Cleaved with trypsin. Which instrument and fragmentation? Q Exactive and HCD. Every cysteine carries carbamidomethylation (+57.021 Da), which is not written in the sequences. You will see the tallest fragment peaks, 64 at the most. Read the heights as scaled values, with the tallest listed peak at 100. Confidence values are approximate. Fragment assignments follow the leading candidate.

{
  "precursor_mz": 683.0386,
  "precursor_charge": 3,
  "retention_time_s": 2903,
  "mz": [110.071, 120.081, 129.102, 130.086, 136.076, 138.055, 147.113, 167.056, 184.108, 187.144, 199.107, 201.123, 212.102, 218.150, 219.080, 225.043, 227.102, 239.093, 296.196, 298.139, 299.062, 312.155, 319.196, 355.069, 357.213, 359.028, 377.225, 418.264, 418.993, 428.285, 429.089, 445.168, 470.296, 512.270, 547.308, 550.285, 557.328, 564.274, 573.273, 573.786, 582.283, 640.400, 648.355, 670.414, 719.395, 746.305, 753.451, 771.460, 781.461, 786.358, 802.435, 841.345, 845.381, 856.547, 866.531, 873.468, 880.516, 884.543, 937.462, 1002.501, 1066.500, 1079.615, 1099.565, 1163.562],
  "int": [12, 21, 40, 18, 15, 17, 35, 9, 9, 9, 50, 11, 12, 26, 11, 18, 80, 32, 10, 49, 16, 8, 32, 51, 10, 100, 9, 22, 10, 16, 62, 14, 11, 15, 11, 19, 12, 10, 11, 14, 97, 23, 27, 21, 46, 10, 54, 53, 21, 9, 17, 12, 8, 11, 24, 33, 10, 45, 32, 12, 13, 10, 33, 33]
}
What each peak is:
y1 147.113
y2 218.150
y3 319.196
y4 418.264
y5 547.308
y6 648.355
y7 719.395
y9 937.462
y10 1066.500
y11 1163.562
y11++ 582.283
b3 357.213
b4 470.296
b5 557.328
b6 670.414
b7 771.460
b8 884.543
y1-H2O 129.102
y1-NH3 130.086
y2-NH3 201.123
y8-CH4SO 802.435
y9-CH4SO 873.468
y11-CH4SO 1099.565
y11-CH4SO++ 550.285
y11-H2O++ 573.273
b7-H2O 753.451
b7-H2O++ 377.225
b8-H2O 866.531
a8 856.547
int(PE-CO) 199.107
int(AM[Oxidation]) 219.080
int(PE) 227.102
int(PEA) 298.139
Possible identities:
#1 KLDLSLTIPEAM[Oxidation]ATEVTAK	0.99
Monoisotopic mass: 2046.0919 Da
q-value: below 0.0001
Observed mass: 2046.094 Da